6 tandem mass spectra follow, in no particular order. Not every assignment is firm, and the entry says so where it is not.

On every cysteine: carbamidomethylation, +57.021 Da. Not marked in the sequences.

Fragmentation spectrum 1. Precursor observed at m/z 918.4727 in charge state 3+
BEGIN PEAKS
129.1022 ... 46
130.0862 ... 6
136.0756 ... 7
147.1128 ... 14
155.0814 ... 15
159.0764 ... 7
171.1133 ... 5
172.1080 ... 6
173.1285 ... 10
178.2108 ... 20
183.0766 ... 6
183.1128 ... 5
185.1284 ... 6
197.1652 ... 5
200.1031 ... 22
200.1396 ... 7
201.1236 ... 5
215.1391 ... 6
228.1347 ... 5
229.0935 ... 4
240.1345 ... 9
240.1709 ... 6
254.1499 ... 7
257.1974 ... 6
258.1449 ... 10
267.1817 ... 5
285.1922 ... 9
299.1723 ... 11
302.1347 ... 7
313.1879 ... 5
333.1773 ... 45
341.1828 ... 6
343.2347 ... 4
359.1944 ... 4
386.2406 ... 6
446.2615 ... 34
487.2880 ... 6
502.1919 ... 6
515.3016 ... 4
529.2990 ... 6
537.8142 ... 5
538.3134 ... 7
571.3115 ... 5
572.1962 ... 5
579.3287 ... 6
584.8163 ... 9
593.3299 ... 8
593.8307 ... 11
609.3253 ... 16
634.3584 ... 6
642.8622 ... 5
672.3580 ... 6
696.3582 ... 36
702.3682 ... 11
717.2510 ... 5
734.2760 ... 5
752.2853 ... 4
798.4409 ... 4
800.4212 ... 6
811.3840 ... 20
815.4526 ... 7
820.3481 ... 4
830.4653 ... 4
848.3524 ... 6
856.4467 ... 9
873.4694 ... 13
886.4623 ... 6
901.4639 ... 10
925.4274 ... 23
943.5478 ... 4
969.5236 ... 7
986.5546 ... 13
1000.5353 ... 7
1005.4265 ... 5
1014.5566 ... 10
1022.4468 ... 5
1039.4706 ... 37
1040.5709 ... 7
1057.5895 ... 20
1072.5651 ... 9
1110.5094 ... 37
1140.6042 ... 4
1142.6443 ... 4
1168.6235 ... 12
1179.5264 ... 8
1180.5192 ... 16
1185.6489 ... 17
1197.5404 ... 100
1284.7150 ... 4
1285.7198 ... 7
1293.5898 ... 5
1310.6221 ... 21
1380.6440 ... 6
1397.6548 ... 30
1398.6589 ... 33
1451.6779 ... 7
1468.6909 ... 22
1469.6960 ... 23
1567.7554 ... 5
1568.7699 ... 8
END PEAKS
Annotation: none
What it could be: none found
Precursor neutral mass: 2752.396 Da

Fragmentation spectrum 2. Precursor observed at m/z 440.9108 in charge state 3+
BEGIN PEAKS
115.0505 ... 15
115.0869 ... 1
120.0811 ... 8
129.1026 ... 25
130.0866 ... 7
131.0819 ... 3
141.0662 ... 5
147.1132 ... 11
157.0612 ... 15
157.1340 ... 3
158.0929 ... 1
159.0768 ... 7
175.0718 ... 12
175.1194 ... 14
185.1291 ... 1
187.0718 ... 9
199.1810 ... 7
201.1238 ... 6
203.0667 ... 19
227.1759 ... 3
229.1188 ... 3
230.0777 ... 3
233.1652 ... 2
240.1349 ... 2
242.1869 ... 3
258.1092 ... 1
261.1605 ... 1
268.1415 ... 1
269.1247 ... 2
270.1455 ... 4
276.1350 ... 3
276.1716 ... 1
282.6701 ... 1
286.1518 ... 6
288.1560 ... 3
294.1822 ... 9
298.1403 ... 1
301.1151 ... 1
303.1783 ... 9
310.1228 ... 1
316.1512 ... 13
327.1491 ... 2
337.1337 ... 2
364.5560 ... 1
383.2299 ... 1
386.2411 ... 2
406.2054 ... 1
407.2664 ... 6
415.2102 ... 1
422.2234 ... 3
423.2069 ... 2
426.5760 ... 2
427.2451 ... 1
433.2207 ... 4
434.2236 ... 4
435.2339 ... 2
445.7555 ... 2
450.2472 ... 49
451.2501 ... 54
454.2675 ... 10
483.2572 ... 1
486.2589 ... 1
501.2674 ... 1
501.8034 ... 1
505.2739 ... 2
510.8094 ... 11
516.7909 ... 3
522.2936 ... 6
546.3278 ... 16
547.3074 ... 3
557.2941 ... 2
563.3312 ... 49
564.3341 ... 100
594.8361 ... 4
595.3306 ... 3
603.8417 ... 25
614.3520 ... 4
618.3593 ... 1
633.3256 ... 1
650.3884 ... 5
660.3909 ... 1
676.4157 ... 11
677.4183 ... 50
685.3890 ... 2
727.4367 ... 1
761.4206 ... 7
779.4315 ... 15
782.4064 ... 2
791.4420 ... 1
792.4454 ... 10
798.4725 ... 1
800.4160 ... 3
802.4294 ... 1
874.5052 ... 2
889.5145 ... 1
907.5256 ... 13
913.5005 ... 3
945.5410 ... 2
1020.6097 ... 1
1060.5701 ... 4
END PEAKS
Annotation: 147.11 is y1, 294.18 is y2, 407.27 is y3, 522.29 is y4, 650.39 is y5, 779.43 is y6, 907.53 is y7, 454.27 is y7^2, 1020.61 is y8, 510.81 is y8^2, 546.33 is y9^2, 364.56 is y9^3, 603.84 is y10^2, 129.10 is y1-18, 130.09 is y1-17, 276.17 is y2-18, 761.42 is y6-18, 889.51 is y7-18, 445.76 is y7-17^2, 501.80 is y8-18^2, 594.84 is y10-18^2, 595.33 is y10-17^2, 386.24 is int. KEK, 486.26 is int. EKDI, 501.27 is int. KEKD, 120.08 is imm F
What it could be:
1) [Acetyl]-ADALKEKDIFK selected as M+1 (90%)
Theoretical neutral mass: 1318.7133 Da | Bonds covered: 10 of 10 | Precursor neutral mass: 1319.711 Da (M+1 peak)

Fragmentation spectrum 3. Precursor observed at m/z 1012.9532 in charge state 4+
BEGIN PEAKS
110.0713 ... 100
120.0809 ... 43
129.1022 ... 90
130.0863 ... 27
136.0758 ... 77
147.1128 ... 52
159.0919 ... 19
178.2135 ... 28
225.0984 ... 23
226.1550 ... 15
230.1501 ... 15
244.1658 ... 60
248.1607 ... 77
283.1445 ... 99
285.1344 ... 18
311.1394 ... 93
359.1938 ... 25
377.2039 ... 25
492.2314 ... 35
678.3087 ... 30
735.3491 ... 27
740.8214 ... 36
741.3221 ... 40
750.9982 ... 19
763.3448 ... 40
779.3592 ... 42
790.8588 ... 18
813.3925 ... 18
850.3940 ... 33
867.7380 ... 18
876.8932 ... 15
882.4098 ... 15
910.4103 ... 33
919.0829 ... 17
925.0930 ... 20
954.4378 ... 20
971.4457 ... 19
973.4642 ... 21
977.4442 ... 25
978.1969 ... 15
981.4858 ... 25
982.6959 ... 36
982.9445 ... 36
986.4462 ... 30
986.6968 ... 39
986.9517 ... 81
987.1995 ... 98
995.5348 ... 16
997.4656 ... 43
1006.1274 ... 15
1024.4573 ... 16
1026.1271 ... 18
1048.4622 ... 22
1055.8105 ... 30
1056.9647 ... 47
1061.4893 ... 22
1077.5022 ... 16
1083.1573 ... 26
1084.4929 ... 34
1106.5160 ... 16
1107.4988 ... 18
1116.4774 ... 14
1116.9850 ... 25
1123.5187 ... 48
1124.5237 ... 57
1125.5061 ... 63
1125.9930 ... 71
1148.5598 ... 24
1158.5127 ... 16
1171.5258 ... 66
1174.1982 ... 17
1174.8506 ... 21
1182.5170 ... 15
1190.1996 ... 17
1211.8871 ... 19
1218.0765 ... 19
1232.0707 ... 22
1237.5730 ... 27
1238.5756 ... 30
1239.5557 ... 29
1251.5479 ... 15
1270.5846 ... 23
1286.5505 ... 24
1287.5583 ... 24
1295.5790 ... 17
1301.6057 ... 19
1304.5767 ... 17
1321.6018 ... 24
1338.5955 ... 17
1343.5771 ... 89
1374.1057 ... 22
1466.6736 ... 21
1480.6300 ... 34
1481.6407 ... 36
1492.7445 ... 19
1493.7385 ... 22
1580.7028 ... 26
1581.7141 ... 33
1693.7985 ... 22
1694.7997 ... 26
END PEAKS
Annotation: none
What it could be: unassigned
Precursor neutral mass: 4047.784 Da

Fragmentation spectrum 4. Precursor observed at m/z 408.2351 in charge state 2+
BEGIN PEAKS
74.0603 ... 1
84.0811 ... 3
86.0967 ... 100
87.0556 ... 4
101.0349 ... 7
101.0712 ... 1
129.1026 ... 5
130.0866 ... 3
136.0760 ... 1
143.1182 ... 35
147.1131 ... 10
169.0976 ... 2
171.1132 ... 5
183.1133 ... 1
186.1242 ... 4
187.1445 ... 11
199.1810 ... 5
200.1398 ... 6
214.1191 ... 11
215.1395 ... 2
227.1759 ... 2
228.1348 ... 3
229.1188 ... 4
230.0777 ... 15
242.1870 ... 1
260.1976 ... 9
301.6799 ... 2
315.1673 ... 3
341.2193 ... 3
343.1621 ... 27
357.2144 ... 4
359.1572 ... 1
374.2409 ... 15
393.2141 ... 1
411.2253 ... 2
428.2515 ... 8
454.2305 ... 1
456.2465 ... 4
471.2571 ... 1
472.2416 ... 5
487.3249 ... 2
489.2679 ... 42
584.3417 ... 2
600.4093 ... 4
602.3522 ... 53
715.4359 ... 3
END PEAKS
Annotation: 147.11 is y1, 260.20 is y2, 374.24 is y3, 489.27 is y4, 602.35 is y5, 301.68 is y5^2, 715.44 is y6, 129.10 is y1-18, 130.09 is y1-17, 242.19 is y2-18, 357.21 is y3-17, 471.26 is y4-18, 472.24 is y4-17, 199.18 is int. II-28, 200.14 is int. NL-28, 227.18 is int. II, 228.13 is int. NL, 229.12 is int. IN[Deamidated], 230.08 is int. N[Deamidated]N, 343.16 is int. IN[Deamidated]N, 456.25 is int. IIN[Deamidated]N, 84.08 is imm K-17, 86.10 is imm L/I, 87.06 is imm N
What it could be:
1) [Acetyl]-GIIN[Deamidated]NLK selected as M+1 (90%)
Theoretical neutral mass: 813.4596 Da | Bonds covered: 6 of 6 | Precursor neutral mass: 814.456 Da (M+1 peak)

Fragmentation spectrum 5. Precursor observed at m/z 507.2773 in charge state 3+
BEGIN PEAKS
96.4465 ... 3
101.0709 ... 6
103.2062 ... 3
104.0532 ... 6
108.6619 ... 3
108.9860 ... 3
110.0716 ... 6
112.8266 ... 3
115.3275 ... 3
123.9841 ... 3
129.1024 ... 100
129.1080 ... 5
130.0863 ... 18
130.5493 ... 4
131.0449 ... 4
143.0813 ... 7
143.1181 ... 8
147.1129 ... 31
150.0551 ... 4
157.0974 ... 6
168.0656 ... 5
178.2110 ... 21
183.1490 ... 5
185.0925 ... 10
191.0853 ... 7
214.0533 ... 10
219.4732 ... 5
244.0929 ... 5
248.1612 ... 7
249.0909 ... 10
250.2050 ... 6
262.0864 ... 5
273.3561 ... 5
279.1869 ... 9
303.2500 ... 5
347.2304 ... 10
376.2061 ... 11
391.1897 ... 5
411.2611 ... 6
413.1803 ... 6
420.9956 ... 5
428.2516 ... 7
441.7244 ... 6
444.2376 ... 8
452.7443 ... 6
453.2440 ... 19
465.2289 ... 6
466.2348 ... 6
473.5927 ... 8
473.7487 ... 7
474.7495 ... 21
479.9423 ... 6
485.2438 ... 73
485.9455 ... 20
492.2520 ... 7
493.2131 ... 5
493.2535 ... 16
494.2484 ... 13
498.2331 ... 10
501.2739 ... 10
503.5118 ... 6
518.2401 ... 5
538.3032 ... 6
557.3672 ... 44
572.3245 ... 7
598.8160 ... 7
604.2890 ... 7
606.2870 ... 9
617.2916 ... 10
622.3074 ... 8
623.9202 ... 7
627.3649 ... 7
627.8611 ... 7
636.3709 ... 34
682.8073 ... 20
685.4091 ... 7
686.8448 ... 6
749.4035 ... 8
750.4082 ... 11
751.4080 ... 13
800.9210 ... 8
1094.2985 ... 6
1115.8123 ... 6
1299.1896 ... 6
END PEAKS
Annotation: none
What it could be: unknown
Precursor neutral mass: 1518.810 Da

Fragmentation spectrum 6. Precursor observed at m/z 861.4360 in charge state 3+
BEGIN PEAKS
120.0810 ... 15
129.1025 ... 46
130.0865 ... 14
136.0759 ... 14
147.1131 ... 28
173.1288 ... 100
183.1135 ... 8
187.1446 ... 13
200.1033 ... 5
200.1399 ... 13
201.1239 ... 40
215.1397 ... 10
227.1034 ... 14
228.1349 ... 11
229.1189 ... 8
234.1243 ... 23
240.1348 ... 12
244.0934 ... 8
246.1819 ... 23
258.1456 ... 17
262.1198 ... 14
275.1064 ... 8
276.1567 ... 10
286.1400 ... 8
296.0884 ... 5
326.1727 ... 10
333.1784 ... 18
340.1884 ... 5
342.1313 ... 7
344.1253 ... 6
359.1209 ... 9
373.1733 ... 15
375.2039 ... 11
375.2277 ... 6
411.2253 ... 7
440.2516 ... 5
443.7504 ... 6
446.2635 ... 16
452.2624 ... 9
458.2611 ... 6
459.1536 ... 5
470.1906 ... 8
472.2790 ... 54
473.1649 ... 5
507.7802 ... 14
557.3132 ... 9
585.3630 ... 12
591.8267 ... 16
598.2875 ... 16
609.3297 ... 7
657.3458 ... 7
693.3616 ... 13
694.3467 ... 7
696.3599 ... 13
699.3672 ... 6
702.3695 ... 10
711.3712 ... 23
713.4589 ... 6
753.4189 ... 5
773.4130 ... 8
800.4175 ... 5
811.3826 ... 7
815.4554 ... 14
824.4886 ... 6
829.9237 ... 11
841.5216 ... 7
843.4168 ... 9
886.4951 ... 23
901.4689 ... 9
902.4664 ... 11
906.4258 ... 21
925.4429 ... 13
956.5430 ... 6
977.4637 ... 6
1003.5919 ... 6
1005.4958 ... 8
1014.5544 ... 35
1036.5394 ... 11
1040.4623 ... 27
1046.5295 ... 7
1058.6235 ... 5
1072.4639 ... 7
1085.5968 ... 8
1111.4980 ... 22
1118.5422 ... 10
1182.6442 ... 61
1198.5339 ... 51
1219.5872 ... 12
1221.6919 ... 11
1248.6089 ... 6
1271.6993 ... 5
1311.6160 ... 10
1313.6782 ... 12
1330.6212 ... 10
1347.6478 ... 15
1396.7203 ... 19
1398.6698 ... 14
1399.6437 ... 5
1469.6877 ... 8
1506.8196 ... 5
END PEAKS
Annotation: 147.11 is y1, 276.16 is y2, 333.18 is y3, 446.26 is y4, 609.33 is y5, 696.36 is y6, 811.38 is y7, 925.44 is y8, 1040.46 is y9, 1111.50 is y10, 1198.53 is y11, 1311.62 is y12, 1469.69 is y14, 1005.50 is y19^2, 215.14 is b2, 702.37 is b6, 815.46 is b7, 886.50 is b8, 443.75 is b8^2, 1014.55 is b9, 507.78 is b9^2, 557.31 is b10^2, 1271.70 is b12, 129.10 is y1-18, 130.09 is y1-17, 258.15 is y2-18, 187.14 is a2, 136.08 is imm Y
What it could be:
1) ITTKEEIAQVASISAN[Deamidated]NDSYIGEK (95%)
2) ITTKEEIAQVASISANN[Deamidated]DSYIGEK (5%)
Theoretical neutral mass: 2581.2759 Da | Bonds covered: 19 of 23 | Precursor neutral mass: 2581.286 Da

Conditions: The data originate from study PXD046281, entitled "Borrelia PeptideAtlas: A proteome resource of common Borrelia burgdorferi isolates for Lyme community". Species sampled: Borreliella burgdorferi. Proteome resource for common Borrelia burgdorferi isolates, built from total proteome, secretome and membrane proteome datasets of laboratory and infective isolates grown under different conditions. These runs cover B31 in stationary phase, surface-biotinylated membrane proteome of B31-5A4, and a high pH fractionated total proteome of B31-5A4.